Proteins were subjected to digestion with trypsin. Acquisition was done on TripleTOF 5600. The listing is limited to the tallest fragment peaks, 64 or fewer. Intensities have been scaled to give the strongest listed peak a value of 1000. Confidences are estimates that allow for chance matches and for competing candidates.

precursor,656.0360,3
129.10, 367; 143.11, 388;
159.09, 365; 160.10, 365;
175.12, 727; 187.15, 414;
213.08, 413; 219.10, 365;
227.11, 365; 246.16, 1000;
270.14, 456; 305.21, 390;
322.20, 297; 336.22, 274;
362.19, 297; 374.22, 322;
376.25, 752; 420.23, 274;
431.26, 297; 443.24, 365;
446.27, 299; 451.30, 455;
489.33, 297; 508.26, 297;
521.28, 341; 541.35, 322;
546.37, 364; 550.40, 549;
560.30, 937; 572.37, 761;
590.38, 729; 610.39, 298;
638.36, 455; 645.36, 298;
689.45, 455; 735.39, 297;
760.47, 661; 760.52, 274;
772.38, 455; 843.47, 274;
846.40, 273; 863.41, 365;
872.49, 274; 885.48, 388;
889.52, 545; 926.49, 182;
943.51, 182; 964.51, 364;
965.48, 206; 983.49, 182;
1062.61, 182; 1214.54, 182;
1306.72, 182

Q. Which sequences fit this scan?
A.
1. (+304.21)-ALTVAELTQQVFDAR (confidence 99%)

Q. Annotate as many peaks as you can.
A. y1 175.12, y2 246.16, cleaved tag 305.21, b1 376.25, b2 489.33, y4 508.26, b3-H2O 572.37, b3 590.38, b4 689.45, y6 735.39, b5 760.47, y7-NH3 846.40, b6 889.52

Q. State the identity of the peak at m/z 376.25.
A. The identity of the m/z 376.25 peak is b1: the first residue (A), charge 1+.

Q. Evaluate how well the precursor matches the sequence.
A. The calculated m/z comes out at 656.0352, for an error of +1.2 ppm.